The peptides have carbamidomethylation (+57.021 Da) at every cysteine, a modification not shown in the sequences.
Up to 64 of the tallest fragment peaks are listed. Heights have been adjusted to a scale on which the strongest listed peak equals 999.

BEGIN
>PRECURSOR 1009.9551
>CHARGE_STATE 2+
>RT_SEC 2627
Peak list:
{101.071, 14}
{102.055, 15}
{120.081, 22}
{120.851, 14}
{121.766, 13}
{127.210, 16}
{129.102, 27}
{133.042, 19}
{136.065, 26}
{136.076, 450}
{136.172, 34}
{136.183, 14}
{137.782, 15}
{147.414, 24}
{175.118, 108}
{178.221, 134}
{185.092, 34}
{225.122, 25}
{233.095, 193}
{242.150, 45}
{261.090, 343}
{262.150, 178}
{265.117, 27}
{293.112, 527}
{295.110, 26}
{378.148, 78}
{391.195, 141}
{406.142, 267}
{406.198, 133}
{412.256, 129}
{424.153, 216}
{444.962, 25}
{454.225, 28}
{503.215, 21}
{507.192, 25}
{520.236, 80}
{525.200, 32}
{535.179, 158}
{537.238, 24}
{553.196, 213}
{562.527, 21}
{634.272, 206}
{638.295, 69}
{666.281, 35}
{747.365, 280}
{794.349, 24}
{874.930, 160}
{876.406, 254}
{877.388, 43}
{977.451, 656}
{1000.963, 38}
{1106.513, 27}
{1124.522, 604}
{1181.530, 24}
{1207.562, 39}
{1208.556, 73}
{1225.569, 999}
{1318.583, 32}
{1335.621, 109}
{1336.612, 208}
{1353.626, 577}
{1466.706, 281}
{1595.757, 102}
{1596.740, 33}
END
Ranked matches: {"EMYELQTFTELNEESR": 0.99}
PTMs: none; Calculated monoisotopic mass: 2017.8939 Da; Explained intensity: 88%; Backbone bonds with an ion: 14 of 15; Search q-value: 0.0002; Measured neutral mass: 2017.896 Da
Fragment assignments: 101.07 Q immonium; 102.06 a(1); 120.08 F immonium; 136.08 Y immonium; 175.12 y(1); 233.10 a(2); 242.15 internal LQ; 261.09 b(2); 262.15 y(2); 265.12 internal YE-CO; 293.11 internal YE; 295.11 internal MY; 391.20 y(3); 406.14 b(3)-H2O; 406.20 internal YEL; 424.15 b(3); 503.22 y(4)-NH3; 520.24 y(4); 525.20 a(4); 535.18 b(4)-H2O; 537.24 internal MYEL; 553.20 b(4); 634.27 y(5); 666.28 b(5); 747.37 y(6); 794.35 b(6); 876.41 y(7); 977.45 y(8); 1106.51 y(9)-H2O; 1124.52 y(9); 1207.56 y(10)-H2O; 1208.56 y(10)-NH3; 1225.57 y(10); 1335.62 y(11)-H2O; 1336.61 y(11)-NH3; 1353.63 y(11); 1466.71 y(12); 1595.76 y(13); 1596.74 y(13) iso1

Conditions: Sample conditions: run type: standard; material: synthetic tryptic peptide pool. Fragmentation was carried out by HCD, with Orbitrap Fusion ETD as the instrument. The peptides are synthetic standards.